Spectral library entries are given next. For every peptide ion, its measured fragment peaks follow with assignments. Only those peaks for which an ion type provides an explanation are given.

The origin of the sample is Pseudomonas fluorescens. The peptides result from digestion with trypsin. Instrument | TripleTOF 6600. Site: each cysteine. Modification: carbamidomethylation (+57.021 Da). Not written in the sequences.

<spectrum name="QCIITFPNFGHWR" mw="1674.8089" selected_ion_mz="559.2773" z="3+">
<m_z>86.0956 120.0816 272.0734 385.1548 498.2614 553.2806 581.2811 598.3132 599.2867 694.3710 702.3518 745.3762 816.3859 896.4161 913.4415 1060.5054 1274.6514</m_z>
<i>587 436 90 116 149 292 180 102 94 134 440 103 293 109 999 118 98</i>
<ion>"imm(L/I)" "imm(F)" "b2-NH3" "b3-NH3" "y3" "prec-H2O+++" "y9++" "b5-H2O" "b5-NH3" "y11++" "y5" "b6-H2O" "y6" "y7-NH3" "y7" "y8" "y10"</ion>
</spectrum>
Confidence in the match: confident, 99%

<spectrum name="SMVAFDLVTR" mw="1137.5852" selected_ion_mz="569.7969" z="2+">
<m_z>86.0967 175.1182 191.0847 219.0787 318.1494 375.2342 488.3145 603.3431 750.4157 821.4533 920.5201 1138.5951</m_z>
<i>55 13 33 126 40 11 16 90 323 481 367 999</i>
<ion>"imm(L/I)" "y1" "a2" "b2" "b3" "y3" "y4" "y5" "y6" "y7" "y8" "prec"</ion>
</spectrum>
Confidence in the match: confident, 98%